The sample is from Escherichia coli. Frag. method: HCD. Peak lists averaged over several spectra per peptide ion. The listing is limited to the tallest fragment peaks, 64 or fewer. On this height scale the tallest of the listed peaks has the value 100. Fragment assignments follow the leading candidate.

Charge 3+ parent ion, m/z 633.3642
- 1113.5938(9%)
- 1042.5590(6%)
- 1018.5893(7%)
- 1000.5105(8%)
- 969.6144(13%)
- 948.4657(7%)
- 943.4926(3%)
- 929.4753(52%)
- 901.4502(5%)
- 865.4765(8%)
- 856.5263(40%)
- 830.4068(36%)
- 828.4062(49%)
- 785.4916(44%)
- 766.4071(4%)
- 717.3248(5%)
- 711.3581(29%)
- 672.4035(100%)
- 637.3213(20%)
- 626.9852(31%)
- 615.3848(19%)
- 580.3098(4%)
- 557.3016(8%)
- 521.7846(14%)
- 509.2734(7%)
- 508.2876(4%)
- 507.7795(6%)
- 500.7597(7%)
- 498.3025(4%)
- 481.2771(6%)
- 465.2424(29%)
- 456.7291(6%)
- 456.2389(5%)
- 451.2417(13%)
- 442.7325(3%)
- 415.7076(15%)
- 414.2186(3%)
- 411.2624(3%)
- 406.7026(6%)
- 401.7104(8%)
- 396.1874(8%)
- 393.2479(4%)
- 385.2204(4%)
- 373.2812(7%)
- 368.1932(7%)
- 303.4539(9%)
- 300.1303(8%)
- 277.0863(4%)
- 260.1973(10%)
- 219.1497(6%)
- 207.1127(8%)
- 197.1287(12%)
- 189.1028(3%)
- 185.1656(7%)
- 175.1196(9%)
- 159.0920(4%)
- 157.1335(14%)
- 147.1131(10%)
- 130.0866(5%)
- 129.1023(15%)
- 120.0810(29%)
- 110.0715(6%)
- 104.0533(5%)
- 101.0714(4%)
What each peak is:
104.0533 → imm(M)
129.1023 → y1-H2O
130.0866 → y1-NH3
147.1131 → y1
260.1973 → y2
277.0863 → b2
300.1303 → b5-NH3^2
373.2812 → y3
393.2479 → y8^2
406.7026 → b7-H2O^2
411.2624 → int(PTLV)
415.7076 → b7^2
456.2389 → b8-H2O^2
456.7291 → b8-NH3^2
465.2424 → b8^2
521.7846 → b9^2
557.3016 → b10^2
615.3848 → y6
672.4035 → y7
717.3248 → b6
766.4071 → b7-CH4SO
785.4916 → y8
830.4068 → b7
856.5263 → y9
865.4765 → b8-CH4SO
929.4753 → b8
969.6144 → y10
1042.5590 → b9
1113.5938 → b10
Leading candidate: M[Oxidation]ENKPTLVIALGGNALLK
Probability correct: 99%
Molecular formula: C84H148N22O25S; Matched intensity: 58%